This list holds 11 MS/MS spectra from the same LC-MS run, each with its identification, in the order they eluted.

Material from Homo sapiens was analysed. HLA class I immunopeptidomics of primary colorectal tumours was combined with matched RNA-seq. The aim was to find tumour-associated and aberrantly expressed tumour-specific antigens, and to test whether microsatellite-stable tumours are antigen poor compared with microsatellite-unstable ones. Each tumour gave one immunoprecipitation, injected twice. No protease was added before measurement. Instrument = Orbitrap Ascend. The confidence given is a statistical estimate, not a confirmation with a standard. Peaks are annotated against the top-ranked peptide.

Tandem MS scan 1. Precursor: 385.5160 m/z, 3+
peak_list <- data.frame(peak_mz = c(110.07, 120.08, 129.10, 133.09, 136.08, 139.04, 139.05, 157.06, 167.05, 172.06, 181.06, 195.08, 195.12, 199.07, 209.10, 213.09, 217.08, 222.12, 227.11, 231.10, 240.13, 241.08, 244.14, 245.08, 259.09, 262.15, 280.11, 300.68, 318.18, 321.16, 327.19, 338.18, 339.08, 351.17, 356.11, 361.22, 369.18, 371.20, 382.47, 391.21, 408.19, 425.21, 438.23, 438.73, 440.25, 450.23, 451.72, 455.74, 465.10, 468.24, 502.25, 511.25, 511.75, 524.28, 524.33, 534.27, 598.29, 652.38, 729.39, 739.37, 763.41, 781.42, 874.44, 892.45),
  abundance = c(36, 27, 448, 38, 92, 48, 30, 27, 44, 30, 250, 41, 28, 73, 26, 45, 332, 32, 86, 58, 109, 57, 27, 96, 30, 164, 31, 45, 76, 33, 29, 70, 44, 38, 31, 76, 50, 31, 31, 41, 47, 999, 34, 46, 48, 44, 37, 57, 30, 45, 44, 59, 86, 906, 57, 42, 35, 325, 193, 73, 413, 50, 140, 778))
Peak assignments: 136.08 immonium Y; 217.08 a2; 231.10 internal EE-CO; 241.08 internal EE-H2O; 244.14 internal SR; 245.08 b2; 259.09 internal EE; 318.18 y5-NH3^2; 321.16 y2-NH3; 338.18 y2; 356.11 b3-H2O; 391.21 y6^2; 408.19 y3-NH3; 425.21 y3; 455.74 y7^2; 511.25 y8-H2O^2; 524.28 y4; 652.38 y5; 763.41 y6-H2O; 781.42 y6; 892.45 y7-H2O
Match: DEEEKVSRY (99%)
Formula: C48H75N13O20
From protein: Arf-GAP with Rho-GAP domain, ANK repeat and PH domain-containing protein 1 (ARAP1, Q96P48)
Species: Homo sapiens
Observed mass: 1153.526 Da
Order not fixed by the main ion series: D1-E2, R8-Y9

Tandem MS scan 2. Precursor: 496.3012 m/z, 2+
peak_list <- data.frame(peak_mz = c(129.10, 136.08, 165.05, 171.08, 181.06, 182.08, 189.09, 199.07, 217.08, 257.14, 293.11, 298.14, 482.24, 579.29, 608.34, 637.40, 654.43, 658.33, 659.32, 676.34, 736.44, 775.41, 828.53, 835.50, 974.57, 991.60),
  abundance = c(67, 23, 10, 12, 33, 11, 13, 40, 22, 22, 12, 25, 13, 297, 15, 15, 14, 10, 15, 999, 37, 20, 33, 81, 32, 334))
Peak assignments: 129.10 a2; 136.08 immonium Y; 182.08 y1; 293.11 y2-NH3; 608.34 y5; 736.44 y6; 835.50 y7; 991.60 prec
Match: GVVKKVAQY (90%)
Formula: C46H78N12O12
From protein: V-type proton ATPase subunit C 1 (ATP6V1C1, P21283)
Species: Homo sapiens
Observed mass: 990.588 Da
Order not fixed by the main ion series: G1-V2, K5-Q8

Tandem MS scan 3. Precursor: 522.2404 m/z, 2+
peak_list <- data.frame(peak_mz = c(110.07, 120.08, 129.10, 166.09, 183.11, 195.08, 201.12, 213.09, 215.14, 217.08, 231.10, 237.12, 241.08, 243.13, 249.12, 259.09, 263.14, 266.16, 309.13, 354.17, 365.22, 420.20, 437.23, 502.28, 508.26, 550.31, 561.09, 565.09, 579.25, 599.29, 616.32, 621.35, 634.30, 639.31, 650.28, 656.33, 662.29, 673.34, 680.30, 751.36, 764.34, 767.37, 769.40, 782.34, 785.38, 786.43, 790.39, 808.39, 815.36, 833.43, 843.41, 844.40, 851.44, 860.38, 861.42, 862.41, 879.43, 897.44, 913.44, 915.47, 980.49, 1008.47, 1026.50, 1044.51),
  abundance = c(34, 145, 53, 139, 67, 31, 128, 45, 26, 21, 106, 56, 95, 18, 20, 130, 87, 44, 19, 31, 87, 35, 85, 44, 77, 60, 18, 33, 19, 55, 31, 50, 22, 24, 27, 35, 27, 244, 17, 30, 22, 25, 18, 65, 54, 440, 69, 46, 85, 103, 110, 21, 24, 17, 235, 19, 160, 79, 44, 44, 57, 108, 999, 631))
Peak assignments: 120.08 immonium F; 166.09 y1; 201.12 a2; 237.12 y2; 365.22 y3; 599.29 y5; 751.36 y7-CH4SO; 815.36 y7; 860.38 b8-H2O
Match: EVSESM(ox)KAF (90%)
Formula: C44H70N10O17S
From protein: Protein ecdysoneless homolog (ECD, O95905)
Species: Homo sapiens
Observed mass: 1042.466 Da
Order not fixed by the main ion series: E1-V2, S3-E4, S5-M6

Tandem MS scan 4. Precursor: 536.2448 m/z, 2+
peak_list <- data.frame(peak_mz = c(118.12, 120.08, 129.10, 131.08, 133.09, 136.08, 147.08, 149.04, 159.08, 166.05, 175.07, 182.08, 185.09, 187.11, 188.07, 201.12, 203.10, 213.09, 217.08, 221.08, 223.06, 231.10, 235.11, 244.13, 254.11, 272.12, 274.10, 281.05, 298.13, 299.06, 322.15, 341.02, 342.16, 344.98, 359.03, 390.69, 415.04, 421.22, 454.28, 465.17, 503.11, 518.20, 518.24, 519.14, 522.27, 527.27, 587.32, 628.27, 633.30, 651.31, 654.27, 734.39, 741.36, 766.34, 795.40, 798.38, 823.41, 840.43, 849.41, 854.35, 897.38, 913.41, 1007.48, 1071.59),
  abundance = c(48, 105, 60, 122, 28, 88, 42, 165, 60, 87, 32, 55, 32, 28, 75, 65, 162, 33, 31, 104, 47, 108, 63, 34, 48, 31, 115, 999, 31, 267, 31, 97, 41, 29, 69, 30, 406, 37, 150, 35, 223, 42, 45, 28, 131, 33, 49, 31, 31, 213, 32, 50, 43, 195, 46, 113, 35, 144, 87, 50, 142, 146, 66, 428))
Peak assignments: 120.08 immonium F; 131.08 a2; 159.08 b2; 166.05 y1; 274.10 b3; 322.15 y2; 390.69 y6-H2O^2; 421.22 y3; 522.27 y4; 587.32 y5-CH4SO; 633.30 y5-H2O; 651.31 y5; 734.39 y6-CH4SO; 798.38 y6; 849.41 y7-CH4SO; 913.41 y7
Match: SADFETVRM(ox) (99%)
Formula: C44H70N12O17S
From protein: Actin-related protein 2 (ACTR2, P61160)
Species: Homo sapiens
Observed mass: 1070.475 Da
Order not fixed by the main ion series: S1-A2

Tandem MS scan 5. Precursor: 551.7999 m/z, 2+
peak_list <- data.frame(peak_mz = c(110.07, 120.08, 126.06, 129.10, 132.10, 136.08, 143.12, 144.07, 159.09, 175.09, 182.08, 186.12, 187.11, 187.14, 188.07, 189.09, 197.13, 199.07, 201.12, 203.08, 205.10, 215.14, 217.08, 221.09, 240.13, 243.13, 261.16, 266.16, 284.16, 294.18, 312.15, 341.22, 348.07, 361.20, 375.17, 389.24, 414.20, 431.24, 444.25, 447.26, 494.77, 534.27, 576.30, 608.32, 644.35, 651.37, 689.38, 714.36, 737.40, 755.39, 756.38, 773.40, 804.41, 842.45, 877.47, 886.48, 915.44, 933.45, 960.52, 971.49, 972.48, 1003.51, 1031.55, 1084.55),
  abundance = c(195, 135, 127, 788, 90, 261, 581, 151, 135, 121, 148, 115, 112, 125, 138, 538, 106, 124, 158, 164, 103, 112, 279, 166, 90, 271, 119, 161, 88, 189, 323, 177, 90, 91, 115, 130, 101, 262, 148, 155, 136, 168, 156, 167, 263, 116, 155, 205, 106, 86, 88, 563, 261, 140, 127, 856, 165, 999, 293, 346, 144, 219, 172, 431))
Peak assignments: 132.10 y1; 159.09 immonium W; 243.13 y2-H2O; 389.24 y3; 714.36 b6; 842.45 b7; 960.52 y7; 971.49 b8; 1031.55 y8
Match: AAKEQWKEL (90%)
Formula: C50H79N13O15
From protein: Outer kinetochore KNL1 complex subunit ZWINT (ZWINT, O95229)
Species: Homo sapiens
Observed mass: 1101.585 Da
Order not fixed by the main ion series: K3-W6

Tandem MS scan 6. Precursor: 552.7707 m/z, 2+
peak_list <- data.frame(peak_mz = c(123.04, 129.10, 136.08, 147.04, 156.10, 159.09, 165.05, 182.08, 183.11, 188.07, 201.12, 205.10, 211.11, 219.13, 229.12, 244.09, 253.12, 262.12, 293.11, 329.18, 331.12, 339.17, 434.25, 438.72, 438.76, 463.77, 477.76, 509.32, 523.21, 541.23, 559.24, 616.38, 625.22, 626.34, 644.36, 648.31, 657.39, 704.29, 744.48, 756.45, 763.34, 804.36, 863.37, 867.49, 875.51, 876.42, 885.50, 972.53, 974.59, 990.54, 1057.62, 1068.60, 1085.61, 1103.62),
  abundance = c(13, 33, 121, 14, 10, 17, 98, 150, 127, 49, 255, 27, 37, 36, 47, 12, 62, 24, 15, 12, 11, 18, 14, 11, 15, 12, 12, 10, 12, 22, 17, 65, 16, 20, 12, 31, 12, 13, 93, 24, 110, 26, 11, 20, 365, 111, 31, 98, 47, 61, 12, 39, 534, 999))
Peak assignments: 159.09 immonium W; 201.12 a2; 205.10 y1; 211.11 b2-H2O; 229.12 b2; 262.12 y2; 438.72 y8^2; 648.31 y6; 763.34 y7; 876.42 y8
Match: EVIDKNSGGW (99%)
Formula: C48H73N13O17
From protein: SH3 and PX domain-containing protein 2A (SH3PXD2A, Q5TCZ1)
Species: Homo sapiens
Observed mass: 1103.527 Da
Order not fixed by the main ion series: E1-V2, K5-G8
Probably co-isolated: EVMKRIQSL (2+, m/z 552.32): 219.13 y2; 616.38 y5; 644.36 b5; 744.48 y6; 875.51 y7; 885.50 b7; 972.53 b8; 974.59 y8

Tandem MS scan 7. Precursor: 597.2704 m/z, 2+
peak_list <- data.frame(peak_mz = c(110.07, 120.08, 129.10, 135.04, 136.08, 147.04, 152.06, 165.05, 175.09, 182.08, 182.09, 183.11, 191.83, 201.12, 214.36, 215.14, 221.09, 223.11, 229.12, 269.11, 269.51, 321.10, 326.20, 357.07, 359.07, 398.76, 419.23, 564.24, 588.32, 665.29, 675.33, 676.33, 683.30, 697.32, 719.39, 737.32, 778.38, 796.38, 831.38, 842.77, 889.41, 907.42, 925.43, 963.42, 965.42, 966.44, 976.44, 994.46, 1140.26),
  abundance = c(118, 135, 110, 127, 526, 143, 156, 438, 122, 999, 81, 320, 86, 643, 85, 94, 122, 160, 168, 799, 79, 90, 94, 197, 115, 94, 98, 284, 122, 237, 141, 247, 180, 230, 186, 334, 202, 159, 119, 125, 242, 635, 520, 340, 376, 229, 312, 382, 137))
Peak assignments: 110.07 immonium H; 136.08 immonium Y; 182.08 y1; 201.12 a2; 215.14 internal TL; 229.12 b2; 269.11 y2; 564.24 b5-H2O; 665.29 b6-H2O; 683.30 b6; 778.38 b7-H2O; 796.38 b7; 907.42 b8-H2O; 925.43 b8; 965.42 y8
Match: EVSEHTLESY (99%)
Formula: C51H76N12O21
From protein: Cytotoxic and regulatory T-cell molecule (CRTAM, O95727)
Species: Homo sapiens
Observed mass: 1192.526 Da
Order not fixed by the main ion series: E1-V2, S3-T6

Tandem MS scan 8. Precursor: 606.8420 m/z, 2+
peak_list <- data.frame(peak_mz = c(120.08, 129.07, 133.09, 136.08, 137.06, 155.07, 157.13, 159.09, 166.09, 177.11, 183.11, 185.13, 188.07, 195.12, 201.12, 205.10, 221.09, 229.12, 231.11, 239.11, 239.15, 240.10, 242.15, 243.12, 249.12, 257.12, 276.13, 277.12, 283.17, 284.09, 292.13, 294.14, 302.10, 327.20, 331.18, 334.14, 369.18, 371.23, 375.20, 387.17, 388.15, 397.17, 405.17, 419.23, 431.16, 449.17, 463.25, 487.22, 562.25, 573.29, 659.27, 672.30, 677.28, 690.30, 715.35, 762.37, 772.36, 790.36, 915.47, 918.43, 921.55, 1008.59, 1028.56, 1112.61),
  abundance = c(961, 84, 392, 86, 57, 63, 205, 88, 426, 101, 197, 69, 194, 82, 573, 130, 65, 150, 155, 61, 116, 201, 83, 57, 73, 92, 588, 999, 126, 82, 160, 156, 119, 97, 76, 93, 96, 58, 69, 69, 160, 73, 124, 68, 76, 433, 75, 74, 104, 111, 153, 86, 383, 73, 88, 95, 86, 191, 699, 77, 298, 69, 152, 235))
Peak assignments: 157.13 a2; 159.09 immonium W; 185.13 b2; 205.10 y1; 292.13 y2; 915.47 y7; 921.55 b8; 1008.59 b9; 1028.56 y8
Match: AILPREIQSW (90%)
Formula: C56H89N15O15
From protein: Zinc finger protein 496 (ZNF496, Q96IT1)
Species: Homo sapiens
Observed mass: 1211.669 Da
Order not fixed by the main ion series: A1-I2, P4-Q8
Probably co-isolated: EVFEGDIQQF (2+, m/z 606.28): 166.09 y1; 229.12 b2; 294.14 y2; 562.25 b5; 677.28 b6; 790.36 b7; 918.43 b8

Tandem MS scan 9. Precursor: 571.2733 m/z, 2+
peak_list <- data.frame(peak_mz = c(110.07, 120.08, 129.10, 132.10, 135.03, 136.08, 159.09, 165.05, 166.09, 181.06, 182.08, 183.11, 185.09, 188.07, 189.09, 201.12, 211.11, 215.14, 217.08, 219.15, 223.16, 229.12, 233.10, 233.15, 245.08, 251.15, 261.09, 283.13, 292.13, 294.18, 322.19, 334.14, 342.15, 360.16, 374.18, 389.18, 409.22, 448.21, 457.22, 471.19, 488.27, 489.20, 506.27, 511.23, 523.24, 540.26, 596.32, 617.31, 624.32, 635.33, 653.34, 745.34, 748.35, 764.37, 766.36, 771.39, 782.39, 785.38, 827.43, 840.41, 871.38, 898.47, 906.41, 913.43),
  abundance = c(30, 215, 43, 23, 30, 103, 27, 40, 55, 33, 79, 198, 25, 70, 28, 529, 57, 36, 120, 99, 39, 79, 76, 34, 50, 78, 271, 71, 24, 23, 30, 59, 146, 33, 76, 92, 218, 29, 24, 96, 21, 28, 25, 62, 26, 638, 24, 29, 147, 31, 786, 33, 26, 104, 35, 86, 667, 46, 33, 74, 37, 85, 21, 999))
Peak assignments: 120.08 immonium F; 166.09 y1; 201.12 a2; 211.11 b2-H2O; 229.12 b2; 233.10 internal ME-CO; 261.09 internal ME; 322.19 y2; 342.15 b3-H2O; 360.16 b3; 374.18 internal MEI; 409.22 y3; 448.21 y7-H2O^2; 457.22 y7^2; 471.19 b4-H2O; 488.27 internal IMSR; 489.20 b4; 523.24 y4-NH3; 540.26 y4; 653.34 y5; 764.37 y6-H2O; 782.39 y6; 913.43 y7
Match: EVMEIMSRF (99%)
Formula: C49H80N12O15S2
From protein: DNA polymerase eta (POLH, Q9Y253)
Species: Homo sapiens
Observed mass: 1140.532 Da
Order not fixed by the main ion series: E1-V2

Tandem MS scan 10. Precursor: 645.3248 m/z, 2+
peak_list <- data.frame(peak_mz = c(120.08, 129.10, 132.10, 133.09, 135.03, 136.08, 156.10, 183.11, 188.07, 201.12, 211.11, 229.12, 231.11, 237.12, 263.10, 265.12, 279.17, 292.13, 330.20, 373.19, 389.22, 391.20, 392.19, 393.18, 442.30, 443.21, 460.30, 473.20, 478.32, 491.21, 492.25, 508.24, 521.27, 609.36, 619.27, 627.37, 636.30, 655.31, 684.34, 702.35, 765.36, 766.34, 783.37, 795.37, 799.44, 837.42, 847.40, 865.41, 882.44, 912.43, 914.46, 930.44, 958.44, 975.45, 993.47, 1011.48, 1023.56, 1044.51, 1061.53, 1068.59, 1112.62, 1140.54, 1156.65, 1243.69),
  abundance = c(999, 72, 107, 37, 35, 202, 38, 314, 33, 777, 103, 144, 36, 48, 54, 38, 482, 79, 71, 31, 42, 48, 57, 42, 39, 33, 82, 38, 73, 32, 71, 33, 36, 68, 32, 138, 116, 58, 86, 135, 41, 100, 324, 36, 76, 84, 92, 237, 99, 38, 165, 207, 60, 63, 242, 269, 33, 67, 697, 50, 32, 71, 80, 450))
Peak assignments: 120.08 immonium F; 132.10 y1; 136.08 immonium Y; 201.12 a2; 211.11 b2-H2O; 229.12 b2; 237.12 internal TY-CO; 263.10 internal FD; 265.12 internal TY; 279.17 y2; 292.13 internal YQ; 389.22 y3-H2O; 391.20 internal FDK; 393.18 internal TYQ; 473.20 b4-H2O; 491.21 b4; 492.25 internal FDKT; 508.24 internal DKTY; 521.27 internal KTYQ; 702.35 b6-H2O; 799.44 y6; 865.41 b7-H2O; 914.46 y7; 993.47 b8-H2O; 1011.48 b8; 1044.51 y8-NH3; 1061.53 y8; 1140.54 b9-H2O
Match: EVFDKTYQFL (99%)
Formula: C62H88N12O18
From protein: Ribosomal RNA processing protein 36 homolog (RRP36, Q96EU6)
Species: Homo sapiens
Observed mass: 1288.635 Da
Order not fixed by the main ion series: E1-V2, K5-Q8

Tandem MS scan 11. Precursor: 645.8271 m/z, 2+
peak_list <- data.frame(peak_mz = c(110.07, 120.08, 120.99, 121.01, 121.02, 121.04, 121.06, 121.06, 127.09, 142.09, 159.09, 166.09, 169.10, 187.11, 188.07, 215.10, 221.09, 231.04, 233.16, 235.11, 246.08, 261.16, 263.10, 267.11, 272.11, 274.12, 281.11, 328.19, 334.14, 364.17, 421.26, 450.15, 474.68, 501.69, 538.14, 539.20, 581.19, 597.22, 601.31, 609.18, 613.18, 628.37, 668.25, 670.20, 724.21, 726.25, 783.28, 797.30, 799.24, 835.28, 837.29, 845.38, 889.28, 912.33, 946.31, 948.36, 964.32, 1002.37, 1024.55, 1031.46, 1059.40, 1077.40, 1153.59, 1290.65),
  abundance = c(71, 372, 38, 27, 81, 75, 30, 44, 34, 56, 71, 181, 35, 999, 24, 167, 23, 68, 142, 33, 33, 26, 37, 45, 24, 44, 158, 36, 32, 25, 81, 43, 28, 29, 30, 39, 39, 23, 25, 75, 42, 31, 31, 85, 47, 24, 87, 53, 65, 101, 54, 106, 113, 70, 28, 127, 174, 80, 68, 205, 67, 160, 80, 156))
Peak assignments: 110.07 immonium H; 120.08 immonium F; 166.09 y1; 267.11 b2; 421.26 y3; 1024.55 y8; 1153.59 y9; 1290.65 prec
Match: HEFDLLDVRF (90%)
Formula: C60H87N15O17
From protein: Beta-1,4-mannosyl-glycoprotein 4-beta-N-acetylglucosaminyltransferase (MGAT3, Q09327)
Species: Homo sapiens
Observed mass: 1289.640 Da
Order not fixed by the main ion series: F3-D7, V8-R9